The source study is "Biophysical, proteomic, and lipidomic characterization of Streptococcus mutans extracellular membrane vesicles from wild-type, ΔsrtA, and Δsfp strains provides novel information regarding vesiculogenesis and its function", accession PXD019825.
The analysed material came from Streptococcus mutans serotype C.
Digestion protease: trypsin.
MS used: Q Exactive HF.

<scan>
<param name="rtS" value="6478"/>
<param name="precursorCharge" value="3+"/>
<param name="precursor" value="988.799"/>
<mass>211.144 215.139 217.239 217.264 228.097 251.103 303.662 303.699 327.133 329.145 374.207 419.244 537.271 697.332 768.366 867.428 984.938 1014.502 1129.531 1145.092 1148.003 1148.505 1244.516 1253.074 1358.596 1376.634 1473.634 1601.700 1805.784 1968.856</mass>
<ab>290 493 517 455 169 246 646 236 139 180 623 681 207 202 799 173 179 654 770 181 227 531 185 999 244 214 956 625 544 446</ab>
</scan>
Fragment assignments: y3 +IMR at 419.244, y5 +YD at 697.332, y6 +A at 768.366, y7 +V at 867.428, y8 +F at 1014.502, y9 +D at 1129.531, y11 +ND at 1358.596, y12 +D at 1473.634, y13 +K at 1601.700, y15 +GF at 1805.784, y16 +Y at 1968.856, y16++ at 984.938, y18++ +YY at 1148.003, y20++ +PI at 1253.074, b2 +LT at 215.139, internal PI at 211.144, internal YY at 327.133, internal PIY at 374.207, internal PIYY at 537.271, y18++ iso1 at 1148.505
Proposed sequence: LTSSAPIYYYGFKDNDDFVAYDIMR (0.99)
Mods: none
Molecular formula: C137H194N30O42S
Share of listed intensity explained: 76%
Protein match: UDP-N-acetylmuramate--L-alanine ligase (murC, Q8DSP4)
Residues: 223-247
Taxon: Streptococcus mutans
Observed mass: 2963.375 Da
Residues whose order the peaks leave open: L1-T2, S3-A5, P6-I7, G11-F12, N15-D16, Y21-D22, I23-R25